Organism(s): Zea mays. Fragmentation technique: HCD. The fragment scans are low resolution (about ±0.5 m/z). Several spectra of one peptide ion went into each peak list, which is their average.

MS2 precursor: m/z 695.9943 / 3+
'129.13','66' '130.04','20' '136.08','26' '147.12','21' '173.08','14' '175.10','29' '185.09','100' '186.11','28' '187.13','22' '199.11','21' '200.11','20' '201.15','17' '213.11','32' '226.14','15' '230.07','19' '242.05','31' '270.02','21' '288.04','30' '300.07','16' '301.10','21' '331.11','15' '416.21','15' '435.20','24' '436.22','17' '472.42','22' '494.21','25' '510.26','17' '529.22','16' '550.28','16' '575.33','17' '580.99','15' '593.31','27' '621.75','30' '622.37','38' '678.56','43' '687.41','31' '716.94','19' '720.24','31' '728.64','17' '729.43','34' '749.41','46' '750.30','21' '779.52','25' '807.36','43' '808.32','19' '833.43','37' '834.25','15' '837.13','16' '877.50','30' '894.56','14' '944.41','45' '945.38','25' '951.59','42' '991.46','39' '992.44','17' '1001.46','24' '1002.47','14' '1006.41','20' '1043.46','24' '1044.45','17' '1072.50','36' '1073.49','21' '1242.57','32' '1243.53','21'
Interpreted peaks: 147.12 -> y1, 435.20 -> y4, 550.28 -> y5, 720.24 -> y7, 807.36 -> y8, 944.41 -> y9, 1242.57 -> y12, 621.75 -> y12^2, 678.56 -> y13^2, 779.52 -> y15^2, 837.13 -> y16^2, 894.56 -> y17^2, 951.59 -> y19^2, 185.09 -> b2, 242.05 -> b3, 529.22 -> b6, 129.13 -> y1-H2O, 331.11 -> y3-NH3, 1043.46 -> y10 or b11, 808.32 -> y8 13C, 945.38 -> y9 13C, 1243.53 -> y12 13C
Best match: [Acetyl]-AAGGDDTTIAQVHSGIDSSNK
Assignment confidence: 0.99
Modified residues: acetylation on the N-terminus | Molecular formula: C84H136N26O36 | Monoisotopic mass: 2084.9611 Da | Share of listed intensity explained: 42% | Cleavages seen: 13 of 20 | Residues whose order the peaks leave open: A1-A2, A10-V12, G15-I16, S18-N20